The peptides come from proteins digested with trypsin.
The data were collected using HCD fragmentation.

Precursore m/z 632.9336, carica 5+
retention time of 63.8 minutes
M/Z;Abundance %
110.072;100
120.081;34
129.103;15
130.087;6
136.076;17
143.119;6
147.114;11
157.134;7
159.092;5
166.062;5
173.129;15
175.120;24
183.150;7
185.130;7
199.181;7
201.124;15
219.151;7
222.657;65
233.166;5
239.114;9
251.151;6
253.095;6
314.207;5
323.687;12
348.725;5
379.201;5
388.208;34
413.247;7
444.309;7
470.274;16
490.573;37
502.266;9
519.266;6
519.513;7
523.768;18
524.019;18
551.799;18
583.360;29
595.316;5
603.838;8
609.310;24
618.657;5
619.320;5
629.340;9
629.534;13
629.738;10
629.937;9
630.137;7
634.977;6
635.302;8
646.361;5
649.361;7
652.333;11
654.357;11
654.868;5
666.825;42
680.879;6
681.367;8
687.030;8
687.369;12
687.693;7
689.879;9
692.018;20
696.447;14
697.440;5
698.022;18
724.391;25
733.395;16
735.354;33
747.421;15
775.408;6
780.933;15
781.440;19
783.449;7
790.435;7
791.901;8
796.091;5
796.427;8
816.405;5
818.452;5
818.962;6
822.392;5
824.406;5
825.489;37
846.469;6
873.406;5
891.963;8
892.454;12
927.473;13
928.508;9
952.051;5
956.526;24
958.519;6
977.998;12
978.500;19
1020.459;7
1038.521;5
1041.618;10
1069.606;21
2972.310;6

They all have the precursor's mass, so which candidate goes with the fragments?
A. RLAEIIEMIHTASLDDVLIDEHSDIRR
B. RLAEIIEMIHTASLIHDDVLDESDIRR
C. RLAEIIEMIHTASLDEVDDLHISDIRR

Result: B, RLAEIIEMIHTASLIHDDVLDESDIRR. Matched b and y ions: 25 for A, 35 for B and 25 for C.

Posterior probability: 0.99
Peak assignments: 110.07 (H immonium); 157.13 (LA-CO internal); 173.13 (SL-CO internal); 175.12 (y1); 185.13 (LA internal); 201.12 (SL internal); 222.66 (y3 2+); 239.11 (HT internal); 251.15 (IH internal); 253.10 (HD internal); 314.21 (SLI internal); 323.69 (y5 2+); 348.73 (b6 2+); 379.20 (y6-H2O 2+); 388.21 (y6 2+); 413.25 (b7 2+); 444.31 (y3); 470.27 (b4); 490.57 (y12 3+); 502.27 (y8 2+); 551.80 (y9 2+); 583.36 (b5); 595.32 (b10-NH3 2+); 603.84 (b10 2+); 609.31 (y10 2+); 618.66 (y16 3+); 629.34 (precursor-H2O 5+); 629.53 (precursor-NH3 5+); 629.74 (precursor-NH3 5+ isotope); 629.94 (precursor-NH3 5+ 2nd isotope); 630.14 (precursor-NH3 5+ 3rd isotope); 646.36 (y5); 652.33 (y17 3+); 654.36 (b11 2+); 666.83 (y11 2+); 680.88 (b12-H2O 2+); 681.37 (b12-NH3 2+); 687.03 (b18 3+); 687.37 (b18 3+ isotope); 689.88 (b12 2+); 696.45 (b6); 698.02 (y18 3+); 724.39 (b13-H2O 2+); 733.40 (b13 2+); 735.35 (y12 2+); 775.41 (y6); 780.93 (b14-H2O 2+); 781.44 (b14-H2O 2+ isotope); 791.90 (y13 2+); 796.09 (b21 3+); 796.43 (b21 3+ isotope); 825.49 (b7); 846.47 (b15 2+); 873.41 (y7-NH3); 891.96 (y15 2+); 927.47 (y16 2+); 956.53 (b8); 978.00 (y17 2+); 978.50 (y17 2+ isotope); 1041.62 (a9); 1069.61 (b9)